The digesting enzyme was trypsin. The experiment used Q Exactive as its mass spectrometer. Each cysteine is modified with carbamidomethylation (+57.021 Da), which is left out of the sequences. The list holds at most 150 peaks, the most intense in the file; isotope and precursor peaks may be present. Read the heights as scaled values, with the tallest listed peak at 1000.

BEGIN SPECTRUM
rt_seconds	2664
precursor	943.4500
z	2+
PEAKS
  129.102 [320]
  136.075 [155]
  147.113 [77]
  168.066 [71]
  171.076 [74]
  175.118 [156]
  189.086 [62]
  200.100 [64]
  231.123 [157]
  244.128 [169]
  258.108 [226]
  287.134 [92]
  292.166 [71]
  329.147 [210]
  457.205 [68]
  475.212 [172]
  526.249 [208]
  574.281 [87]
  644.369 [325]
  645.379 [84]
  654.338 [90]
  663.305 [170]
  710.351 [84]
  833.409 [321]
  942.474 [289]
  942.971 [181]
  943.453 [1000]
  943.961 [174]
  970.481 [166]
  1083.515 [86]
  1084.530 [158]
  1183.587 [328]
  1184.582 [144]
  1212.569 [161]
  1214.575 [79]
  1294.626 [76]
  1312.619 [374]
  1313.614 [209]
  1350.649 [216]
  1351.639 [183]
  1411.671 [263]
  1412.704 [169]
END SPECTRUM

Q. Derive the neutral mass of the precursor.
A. The calculation (m/z − 1.00728) × 2 returns 1884.885 Da.

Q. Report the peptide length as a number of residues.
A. Residues: 18.

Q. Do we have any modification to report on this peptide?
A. Negative.

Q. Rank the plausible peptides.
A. TSSAQVEGGVHGLHSYEK
Chance of being right: 0.99

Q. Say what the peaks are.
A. 129.102 -> y1-H2O; 136.075 -> imm Y; 147.113 -> y1; 171.076 -> b2-H2O; 189.086 -> b2; 200.100 -> internal AQ; 258.108 -> b3-H2O; 287.134 -> internal SAQ; 329.147 -> b4-H2O; 457.205 -> b5-H2O; 475.212 -> b5; 526.249 -> y4; 574.281 -> b6; 663.305 -> y5; 833.409 -> y7; 943.453 -> parent++; 943.961 -> parent++ isotope; 970.481 -> y8; 1183.587 -> y11; 1184.582 -> y11 isotope; 1294.626 -> y12-H2O; 1312.619 -> y12; 1313.614 -> y12 isotope; 1411.671 -> y13

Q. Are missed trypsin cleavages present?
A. No missed sites.

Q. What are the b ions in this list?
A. b2, b5 and b6.

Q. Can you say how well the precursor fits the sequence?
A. Calculated m/z 943.4556 implies an error of -5.9 ppm.

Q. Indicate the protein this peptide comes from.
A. Inosine-5'-monophosphate dehydrogenase 2 (Impdh2, E9PU28), residues 494 to 511.